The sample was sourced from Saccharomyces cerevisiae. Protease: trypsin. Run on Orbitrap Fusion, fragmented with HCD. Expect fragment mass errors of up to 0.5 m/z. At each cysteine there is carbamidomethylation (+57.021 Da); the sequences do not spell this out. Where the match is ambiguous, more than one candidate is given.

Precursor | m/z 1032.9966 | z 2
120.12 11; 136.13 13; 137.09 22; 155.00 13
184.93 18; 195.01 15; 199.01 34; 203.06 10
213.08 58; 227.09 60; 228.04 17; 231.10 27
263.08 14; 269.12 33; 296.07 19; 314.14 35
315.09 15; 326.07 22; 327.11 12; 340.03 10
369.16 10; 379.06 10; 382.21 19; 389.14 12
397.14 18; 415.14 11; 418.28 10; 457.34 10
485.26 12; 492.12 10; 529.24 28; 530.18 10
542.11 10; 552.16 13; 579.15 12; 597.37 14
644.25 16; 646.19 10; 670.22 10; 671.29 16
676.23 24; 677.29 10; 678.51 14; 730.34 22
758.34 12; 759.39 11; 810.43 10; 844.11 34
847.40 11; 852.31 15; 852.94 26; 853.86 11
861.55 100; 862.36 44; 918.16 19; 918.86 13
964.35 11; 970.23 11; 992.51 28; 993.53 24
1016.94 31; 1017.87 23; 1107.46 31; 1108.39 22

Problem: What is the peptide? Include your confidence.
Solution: ETLPESTSLDSFNDFLNK[Label:13C(6)15N(2)] (prob. 99%)

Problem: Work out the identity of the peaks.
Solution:
* 120.12 = F immonium
* 137.09 = y1-H2O
* 155.00 = y1
* 203.06 = a2
* 213.08 = b2-H2O
* 231.10 = b2
* 269.12 = y2
* 326.07 = b3-H2O
* 382.21 = y3
* 529.24 = y4
* 530.18 = y4 isotope
* 552.16 = b5-H2O
* 644.25 = y5
* 730.34 = a7
* 758.34 = b7 or y6
* 861.55 = y15++
* 918.16 = y16++
* 992.51 = y8
* 1107.46 = y9
* 1108.39 = y9 isotope

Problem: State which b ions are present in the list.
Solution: b2.